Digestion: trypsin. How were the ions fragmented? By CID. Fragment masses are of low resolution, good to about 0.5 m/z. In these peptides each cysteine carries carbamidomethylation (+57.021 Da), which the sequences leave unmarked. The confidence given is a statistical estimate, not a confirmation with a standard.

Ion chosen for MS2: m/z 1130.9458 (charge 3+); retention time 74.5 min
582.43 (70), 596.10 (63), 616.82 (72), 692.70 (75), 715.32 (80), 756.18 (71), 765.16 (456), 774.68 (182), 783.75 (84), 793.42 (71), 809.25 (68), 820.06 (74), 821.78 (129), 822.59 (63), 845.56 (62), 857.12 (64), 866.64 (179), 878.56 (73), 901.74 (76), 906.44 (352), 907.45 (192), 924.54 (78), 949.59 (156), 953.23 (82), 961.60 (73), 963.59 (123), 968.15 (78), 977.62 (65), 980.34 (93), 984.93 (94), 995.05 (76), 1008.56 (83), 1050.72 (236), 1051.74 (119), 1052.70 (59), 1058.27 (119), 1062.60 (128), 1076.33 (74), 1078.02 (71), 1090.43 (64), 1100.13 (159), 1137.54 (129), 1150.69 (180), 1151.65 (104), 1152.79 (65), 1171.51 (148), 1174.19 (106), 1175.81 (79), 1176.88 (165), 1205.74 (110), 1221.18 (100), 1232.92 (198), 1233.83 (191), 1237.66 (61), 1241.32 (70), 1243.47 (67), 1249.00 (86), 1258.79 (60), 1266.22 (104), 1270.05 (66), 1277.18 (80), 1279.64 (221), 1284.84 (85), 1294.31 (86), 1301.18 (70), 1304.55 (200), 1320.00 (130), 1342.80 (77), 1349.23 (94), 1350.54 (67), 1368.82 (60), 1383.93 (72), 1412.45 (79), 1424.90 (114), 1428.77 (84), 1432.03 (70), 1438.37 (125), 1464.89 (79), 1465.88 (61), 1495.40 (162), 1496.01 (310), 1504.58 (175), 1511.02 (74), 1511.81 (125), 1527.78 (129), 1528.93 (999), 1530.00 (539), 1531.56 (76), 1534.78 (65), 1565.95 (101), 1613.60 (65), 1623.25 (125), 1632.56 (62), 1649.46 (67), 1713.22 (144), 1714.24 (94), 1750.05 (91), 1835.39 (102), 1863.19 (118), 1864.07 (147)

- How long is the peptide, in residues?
  33 amino acid residues.

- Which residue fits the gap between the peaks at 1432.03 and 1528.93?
  Delta = 96.90; match: proline (P) (residue mass 97.05).

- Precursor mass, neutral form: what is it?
  That works out to 3389.816 Da: (m/z − 1.00728) × 3.

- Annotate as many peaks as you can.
  949.59: y8
1062.60: y9 +I
1175.81: y10 +L
1232.92: y11 +G
1432.03: y13 +AQ
1528.93: y14 +P
765.16: y14^2+
821.78: y15^2+ +L
1713.22: y16 +A
857.12: y16^2+
1171.51: y22^2+
1243.47: y24^2+ +GS
582.43: b5
793.42: b8 +GPG
906.44: b9 +L
963.59: b10 +G
1050.72: b11 +S
1279.64: b13 +TQ
1464.89: b15 +GQ
1565.95: b16 +T
783.75: b16^2+
1750.05: b18 +IA
1863.19: b19 +L
1495.40: b29^2+
1623.25: b32^2+ +ALA
1342.80: y12-H2O
1511.02: y14-H2O
1511.81: y14-NH3
774.68: b16-H2O^2+
866.64: b18-H2O^2+
878.56: a9
907.45: b9 M+1
1051.74: b11 M+1
1233.83: y11 M+1
1465.88: b15 M+1
1530.00: y14 M+1
1714.24: y16 M+1
1864.07: b19 M+1

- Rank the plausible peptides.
  (pyro)-QTVNRGPGLGSTQGQTIALPAQGLIEFRDALAK, 0.99